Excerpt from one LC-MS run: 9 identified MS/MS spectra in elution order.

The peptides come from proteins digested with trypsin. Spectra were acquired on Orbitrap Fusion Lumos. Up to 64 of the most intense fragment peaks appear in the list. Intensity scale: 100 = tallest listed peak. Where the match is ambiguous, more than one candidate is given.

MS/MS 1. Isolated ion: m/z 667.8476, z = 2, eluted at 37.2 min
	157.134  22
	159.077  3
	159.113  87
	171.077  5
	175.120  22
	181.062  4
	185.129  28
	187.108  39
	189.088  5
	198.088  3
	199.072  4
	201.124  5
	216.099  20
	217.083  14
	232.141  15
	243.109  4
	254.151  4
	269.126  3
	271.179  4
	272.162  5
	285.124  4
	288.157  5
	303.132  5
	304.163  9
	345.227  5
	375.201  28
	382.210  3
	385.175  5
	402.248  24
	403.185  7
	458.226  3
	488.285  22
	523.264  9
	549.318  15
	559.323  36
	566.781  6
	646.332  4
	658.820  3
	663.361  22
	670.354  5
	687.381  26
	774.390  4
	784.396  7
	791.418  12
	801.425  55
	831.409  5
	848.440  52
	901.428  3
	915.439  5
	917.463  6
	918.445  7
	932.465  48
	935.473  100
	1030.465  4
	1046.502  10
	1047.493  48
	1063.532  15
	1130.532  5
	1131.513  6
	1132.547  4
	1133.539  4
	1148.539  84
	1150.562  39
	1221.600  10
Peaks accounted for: 175.120 [y1 +R], 232.141 [y2 +G], 345.227 [y3 +L], 402.248 [y4 +G], 549.318 [y5 +F], 663.361 [y6 +N], 791.418 [y7 +Q], 848.440 [y8 +G], 935.473 [y9 +S], 1063.532 [y10 +Q], 1150.562 [y11 +S], 1221.600 [y12 +A], 185.129 [b2 +LA], 272.162 [b3 +S], 646.332 [y6-NH3], 774.390 [y7-NH3], 831.409 [y8-NH3], 917.463 [y9-H2O], 918.445 [y9-NH3], 1046.502 [y10-NH3], 523.264 [y10-H2O 2+], 1132.547 [y11-H2O], 1133.539 [y11-NH3], 566.781 [y11-H2O 2+], 254.151 [b3-H2O], 382.210 [b4-H2O], 915.439 [b9-H2O], 157.134 [a2], 159.077 [internal AS], 198.088 [internal SQ-H2O], 216.099 [internal SQ], 243.109 [internal QN], 303.132 [internal SQS]
Match: LASQSGQNFGLGR
How sure: 99%
Competing matches: none
Calculated monoisotopic mass: 1333.6739 Da
Share of listed intensity explained: 46%
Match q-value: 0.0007
Precursor neutral mass: 1333.681 Da

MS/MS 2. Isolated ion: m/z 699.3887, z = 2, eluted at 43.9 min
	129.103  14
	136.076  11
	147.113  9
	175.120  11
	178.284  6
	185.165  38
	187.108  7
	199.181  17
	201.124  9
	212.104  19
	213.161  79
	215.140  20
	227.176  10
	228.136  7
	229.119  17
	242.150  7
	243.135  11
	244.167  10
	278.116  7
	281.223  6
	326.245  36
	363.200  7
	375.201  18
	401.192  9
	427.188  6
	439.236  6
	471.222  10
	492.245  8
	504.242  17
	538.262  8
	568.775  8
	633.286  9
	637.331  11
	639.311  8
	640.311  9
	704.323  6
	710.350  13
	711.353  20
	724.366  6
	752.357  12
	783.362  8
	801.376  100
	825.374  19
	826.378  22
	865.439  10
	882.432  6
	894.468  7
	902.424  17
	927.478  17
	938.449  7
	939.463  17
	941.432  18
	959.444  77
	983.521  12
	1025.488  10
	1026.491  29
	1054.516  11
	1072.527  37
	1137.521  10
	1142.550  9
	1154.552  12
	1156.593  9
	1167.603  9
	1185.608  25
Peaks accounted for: 147.113 [y1 +K], 375.201 [y5], 504.242 [y6 +E], 633.286 [y7 +E], 704.323 [y8 +A], 801.376 [y9 +P], 401.192 [y9 2+], 902.424 [y10 +T], 959.444 [y11 +G], 1072.527 [y12 +L], 1185.608 [y13 +L], 213.161 [b2 +IV], 326.245 [b3 +L], 129.103 [y1-H2O], 187.108 [y2-NH3], 783.362 [y9-H2O], 941.432 [y11-H2O], 471.222 [y11-H2O 2+], 1054.516 [y12-H2O], 1167.603 [y13-H2O], 185.165 [a2], 199.181 [internal LL-CO], 227.176 [internal LL]
Match: IVLLGTPAEEGGGGK
How sure: 99%
Competing matches: none
Calculated monoisotopic mass: 1396.7562 Da
Share of listed intensity explained: 56%
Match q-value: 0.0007
Precursor neutral mass: 1396.763 Da

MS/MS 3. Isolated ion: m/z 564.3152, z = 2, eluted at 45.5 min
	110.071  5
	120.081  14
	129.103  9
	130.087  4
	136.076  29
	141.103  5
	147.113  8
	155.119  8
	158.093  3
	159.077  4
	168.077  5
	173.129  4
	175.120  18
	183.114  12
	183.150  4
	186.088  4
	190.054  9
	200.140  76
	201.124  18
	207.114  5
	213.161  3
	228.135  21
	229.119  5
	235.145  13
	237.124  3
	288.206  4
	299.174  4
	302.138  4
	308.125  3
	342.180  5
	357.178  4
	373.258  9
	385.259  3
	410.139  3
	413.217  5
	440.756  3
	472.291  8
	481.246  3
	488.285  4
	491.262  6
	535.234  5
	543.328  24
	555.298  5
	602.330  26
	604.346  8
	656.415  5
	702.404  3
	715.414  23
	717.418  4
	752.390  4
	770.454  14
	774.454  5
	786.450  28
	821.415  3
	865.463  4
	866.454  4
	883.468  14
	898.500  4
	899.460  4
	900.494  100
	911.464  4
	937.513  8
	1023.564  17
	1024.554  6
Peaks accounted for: 175.120 [y1 +R], 373.258 [y3 +VV], 488.285 [y4 +D], 602.330 [y5 +N], 715.414 [y6 +I], 786.450 [y7 +A], 900.494 [y8 +N], 228.135 [b2 +NI], 342.180 [b3 +N], 413.217 [b4 +A], 158.093 [y1-NH3], 883.468 [y8-NH3], 200.140 [a2], 186.088 [internal NA], 299.174 [internal INA]
Match: NINAINDVVR
How sure: 99%
Competing matches: none
Calculated monoisotopic mass: 1126.6095 Da
Share of listed intensity explained: 50%
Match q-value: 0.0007
Precursor neutral mass: 1126.616 Da

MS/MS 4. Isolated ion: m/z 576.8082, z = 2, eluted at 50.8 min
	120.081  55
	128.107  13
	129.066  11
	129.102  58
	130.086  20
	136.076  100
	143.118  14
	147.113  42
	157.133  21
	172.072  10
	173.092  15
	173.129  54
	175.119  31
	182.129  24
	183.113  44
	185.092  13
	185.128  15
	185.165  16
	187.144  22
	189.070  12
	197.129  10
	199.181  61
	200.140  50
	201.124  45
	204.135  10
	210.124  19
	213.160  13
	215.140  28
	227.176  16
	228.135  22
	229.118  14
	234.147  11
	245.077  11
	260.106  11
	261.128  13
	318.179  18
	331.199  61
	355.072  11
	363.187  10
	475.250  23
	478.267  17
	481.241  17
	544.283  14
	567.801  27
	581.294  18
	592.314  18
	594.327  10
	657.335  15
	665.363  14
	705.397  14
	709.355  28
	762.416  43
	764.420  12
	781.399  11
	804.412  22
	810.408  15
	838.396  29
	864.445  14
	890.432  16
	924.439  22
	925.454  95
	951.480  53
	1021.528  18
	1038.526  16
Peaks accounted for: 147.113 [y1 +K], 234.147 [y2 +S], 331.199 [y3 +P], 478.267 [y4 +F], 592.314 [y5 +N], 705.397 [y6 +L], 762.416 [y7 +G], 228.135 [b2 +QV], 129.102 [y1-H2O], 130.086 [y1-NH3], 210.124 [b2-H2O], 544.283 [b5-NH3], 657.335 [b6-H2O], 804.412 [b7-H2O], 200.140 [a2], 567.801 [p-H2O 2+], 120.081 [Imm-F], 136.076 [Imm-Y]
Match: QVYGLNFPSK
How sure: 99%
Competing matches: none
Calculated monoisotopic mass: 1151.5975 Da
Share of listed intensity explained: 38%
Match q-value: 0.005
Precursor neutral mass: 1151.602 Da

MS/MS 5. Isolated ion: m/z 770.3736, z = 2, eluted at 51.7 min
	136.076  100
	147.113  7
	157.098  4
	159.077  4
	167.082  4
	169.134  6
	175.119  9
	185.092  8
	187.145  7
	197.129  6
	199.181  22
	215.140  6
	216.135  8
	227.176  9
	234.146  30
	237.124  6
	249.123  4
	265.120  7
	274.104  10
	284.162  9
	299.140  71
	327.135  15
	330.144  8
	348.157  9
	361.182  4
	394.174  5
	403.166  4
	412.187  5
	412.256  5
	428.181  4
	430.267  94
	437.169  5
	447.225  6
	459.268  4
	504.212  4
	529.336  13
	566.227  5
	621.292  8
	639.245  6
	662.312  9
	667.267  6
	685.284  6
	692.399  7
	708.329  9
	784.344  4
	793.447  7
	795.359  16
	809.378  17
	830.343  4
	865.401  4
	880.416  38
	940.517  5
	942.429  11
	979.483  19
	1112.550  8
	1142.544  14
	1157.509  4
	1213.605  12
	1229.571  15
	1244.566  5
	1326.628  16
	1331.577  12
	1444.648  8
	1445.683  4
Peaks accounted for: 147.113 [y1 +K], 234.146 [y2 +S], 430.267 [y4 +PV], 529.336 [y5 +V], 692.399 [y6 +Y], 793.447 [y7 +T], 940.517 [y8 +F], 1213.605 [y11 +TGD], 327.135 [b2 +YY], 428.181 [b3 +T], 216.135 [y2-H2O], 412.256 [y4-H2O], 830.343 [b7-H2O], 299.140 [a2], 159.077 [internal TG], 169.134 [internal VP-CO], 197.129 [internal VP], 237.124 [internal YT-CO], 249.123 [internal FT], 265.120 [internal YT], 274.104 [internal TGD], 284.162 [internal PVS], 394.174 [internal FTY-H2O], 412.187 [internal FTY], 437.169 [internal YTGD], 136.076 [Imm-Y]
Match: YYTGDFTYVPVSK
How sure: 99%
Competing matches: none
Calculated monoisotopic mass: 1538.7293 Da
Share of listed intensity explained: 56%
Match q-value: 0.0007
Precursor neutral mass: 1538.733 Da

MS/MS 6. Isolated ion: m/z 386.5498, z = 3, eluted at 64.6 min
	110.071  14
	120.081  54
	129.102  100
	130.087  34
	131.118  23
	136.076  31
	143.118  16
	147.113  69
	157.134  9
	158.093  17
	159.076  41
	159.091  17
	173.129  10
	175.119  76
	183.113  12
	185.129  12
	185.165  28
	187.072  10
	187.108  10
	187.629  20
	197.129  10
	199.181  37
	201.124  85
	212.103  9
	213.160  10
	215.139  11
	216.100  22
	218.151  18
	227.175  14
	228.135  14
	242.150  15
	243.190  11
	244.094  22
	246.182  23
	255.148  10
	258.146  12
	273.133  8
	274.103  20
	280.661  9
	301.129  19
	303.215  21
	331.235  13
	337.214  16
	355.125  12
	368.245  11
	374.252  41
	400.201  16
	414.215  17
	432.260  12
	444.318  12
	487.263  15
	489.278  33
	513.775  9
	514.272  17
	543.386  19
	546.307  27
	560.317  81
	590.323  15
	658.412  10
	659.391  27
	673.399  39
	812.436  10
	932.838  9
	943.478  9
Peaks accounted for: 175.119 [y1 +R], 303.215 [y2 +K], 374.252 [y3 +A], 187.629 [y3 2+], 489.278 [y4 +D], 560.317 [y5 +A], 280.661 [y5 2+], 673.399 [y6 +L], 242.150 [b2 +LQ], 158.093 [y1-NH3], 513.775 [y9-H2O 2+]
Match: LQNELADAKR
How sure: 99%
Competing matches: none
Calculated monoisotopic mass: 1156.6200 Da
Share of listed intensity explained: 24%
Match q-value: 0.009
Precursor neutral mass: 1156.628 Da

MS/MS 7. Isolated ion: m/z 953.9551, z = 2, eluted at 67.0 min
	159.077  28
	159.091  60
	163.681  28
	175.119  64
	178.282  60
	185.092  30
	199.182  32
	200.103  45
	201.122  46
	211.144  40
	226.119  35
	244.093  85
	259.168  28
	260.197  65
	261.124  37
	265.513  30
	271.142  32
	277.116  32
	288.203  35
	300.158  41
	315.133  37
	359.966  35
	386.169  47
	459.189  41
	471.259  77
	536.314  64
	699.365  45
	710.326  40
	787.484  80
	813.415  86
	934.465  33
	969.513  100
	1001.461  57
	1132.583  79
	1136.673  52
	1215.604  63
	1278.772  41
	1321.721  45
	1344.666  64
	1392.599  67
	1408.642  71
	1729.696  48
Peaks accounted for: 260.197 [y2 +IK], 536.314 [y4 +FE], 699.365 [y5 +Y], 813.415 [y6 +N], 969.513 [y8 +GV], 1132.583 [y9 +Y], 1408.642 [y11 +EM[Oxidation]], 271.142 [b3 +AAQ], 386.169 [b4 +D], 1215.604 [y10-CH4SO], 315.133 [internal AQD]
Match: AAQDLEM[Oxidation]YGVNYFEIK
How sure: 99%
Competing matches: none
Calculated monoisotopic mass: 1905.8819 Da
Share of listed intensity explained: 32%
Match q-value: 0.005
Precursor neutral mass: 1905.896 Da

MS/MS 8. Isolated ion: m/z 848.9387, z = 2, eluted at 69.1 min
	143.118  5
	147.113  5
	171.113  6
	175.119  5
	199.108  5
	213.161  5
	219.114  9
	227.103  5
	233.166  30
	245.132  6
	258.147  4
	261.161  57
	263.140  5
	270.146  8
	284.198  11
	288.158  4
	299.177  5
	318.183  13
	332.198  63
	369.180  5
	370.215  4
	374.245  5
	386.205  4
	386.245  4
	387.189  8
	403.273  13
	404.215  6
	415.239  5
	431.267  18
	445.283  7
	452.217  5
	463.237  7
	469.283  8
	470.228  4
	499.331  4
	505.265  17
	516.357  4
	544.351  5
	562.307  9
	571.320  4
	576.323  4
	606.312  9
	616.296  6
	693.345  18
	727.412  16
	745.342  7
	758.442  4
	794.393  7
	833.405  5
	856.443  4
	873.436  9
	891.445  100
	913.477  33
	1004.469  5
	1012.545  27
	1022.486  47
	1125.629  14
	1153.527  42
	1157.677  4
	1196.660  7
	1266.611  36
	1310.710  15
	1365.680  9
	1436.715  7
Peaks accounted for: 147.113 [y1 +K], 404.215 [y3 +EQ], 505.265 [y4 +T], 606.312 [y5 +T], 794.393 [y7 +ST], 891.445 [y8 +P], 1022.486 [y9 +M], 1153.527 [y10 +M], 1266.611 [y11 +L], 1365.680 [y12 +V], 1436.715 [y13 +A], 261.161 [b2 +LF], 332.198 [b3 +A], 431.267 [b4 +V], 544.351 [b5 +L], 258.147 [y2-NH3], 386.205 [y3-H2O], 387.189 [y3-NH3], 873.436 [y8-H2O], 1004.469 [y9-H2O], 233.166 [a2], 403.273 [a4], 516.357 [a5], 143.118 [internal AV-CO], 171.113 [internal AV], 213.161 [internal VL], 219.114 [internal FA], 245.132 [internal LM], 284.198 [internal AVL], 318.183 [internal FAV], 415.239 [internal AVLM]
Match: LFAVLMMPSTTTEQK
How sure: 98%
Competing matches: none
Calculated monoisotopic mass: 1695.8576 Da
Share of listed intensity explained: 68%
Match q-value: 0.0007
Precursor neutral mass: 1695.863 Da

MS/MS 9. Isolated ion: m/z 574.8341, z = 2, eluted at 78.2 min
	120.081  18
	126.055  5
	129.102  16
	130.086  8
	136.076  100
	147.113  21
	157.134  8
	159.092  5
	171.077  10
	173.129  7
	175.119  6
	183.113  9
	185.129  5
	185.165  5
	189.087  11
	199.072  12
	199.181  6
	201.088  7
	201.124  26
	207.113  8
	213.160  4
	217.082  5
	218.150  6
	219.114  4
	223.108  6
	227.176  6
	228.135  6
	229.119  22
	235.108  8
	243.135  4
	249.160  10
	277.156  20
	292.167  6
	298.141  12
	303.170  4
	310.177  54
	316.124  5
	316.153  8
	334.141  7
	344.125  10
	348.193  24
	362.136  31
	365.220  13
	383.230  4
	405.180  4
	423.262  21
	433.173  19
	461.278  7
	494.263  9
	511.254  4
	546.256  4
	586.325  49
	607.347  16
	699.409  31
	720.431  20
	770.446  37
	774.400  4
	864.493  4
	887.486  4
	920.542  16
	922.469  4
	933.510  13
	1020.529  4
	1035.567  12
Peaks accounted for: 147.113 [y1 +K], 218.150 [y2 +A], 365.220 [y3 +F], 494.263 [y4 +E], 607.347 [y5 +L], 720.431 [y6 +L], 920.542 [y8 +SL], 1035.567 [y9 +D], 229.119 [b2 +LD], 316.153 [b3 +S], 129.102 [y1-H2O], 130.086 [y1-NH3], 348.193 [y3-NH3], 298.141 [b3-H2O], 201.124 [a2], 120.081 [Imm-F]
Match: LDSLLLEFAK
How sure: 99%
Competing matches: none
Calculated monoisotopic mass: 1147.6489 Da
Share of listed intensity explained: 29%
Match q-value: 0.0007
Precursor neutral mass: 1147.654 Da